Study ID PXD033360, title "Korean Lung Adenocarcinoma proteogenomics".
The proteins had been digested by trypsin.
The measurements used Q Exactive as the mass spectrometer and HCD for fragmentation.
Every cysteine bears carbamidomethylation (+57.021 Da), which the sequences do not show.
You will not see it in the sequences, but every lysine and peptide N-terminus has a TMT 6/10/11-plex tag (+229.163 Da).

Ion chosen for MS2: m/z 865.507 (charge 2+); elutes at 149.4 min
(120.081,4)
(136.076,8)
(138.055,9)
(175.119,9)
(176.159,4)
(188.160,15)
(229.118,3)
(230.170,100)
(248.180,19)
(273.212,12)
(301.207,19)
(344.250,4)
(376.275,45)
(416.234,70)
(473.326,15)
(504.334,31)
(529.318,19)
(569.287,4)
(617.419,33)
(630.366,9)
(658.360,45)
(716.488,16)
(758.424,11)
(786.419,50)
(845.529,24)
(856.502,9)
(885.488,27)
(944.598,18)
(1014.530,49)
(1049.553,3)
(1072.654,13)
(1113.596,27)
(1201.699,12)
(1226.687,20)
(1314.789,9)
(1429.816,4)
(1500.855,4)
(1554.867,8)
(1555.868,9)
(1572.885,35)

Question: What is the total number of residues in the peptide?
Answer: Its length is 11 residues.

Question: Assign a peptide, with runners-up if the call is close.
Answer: ADLEQVEVLQK 99%

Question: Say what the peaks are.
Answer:
mz,ion
230.17,cleaved tag
416.23,b2
786.42,b5
1014.53,b7
658.36,b4
376.28,y1
617.42,y3
504.33,y2
1113.60,b8
885.49,b6
845.53,y5
1226.69,b9
529.32,b3
301.21,b1
944.60,y6
716.49,y4
1072.65,y7
273.21,a1
1201.70,y8
758.42,a5
630.37,a4
1314.79,y9
856.50,precursor-H2O 2+
1429.82,y10
229.12,internal-DL

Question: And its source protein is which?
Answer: Spectrin alpha chain, non-erythrocytic 1 (SPTAN1, Q13813), residues 1121 to 1131.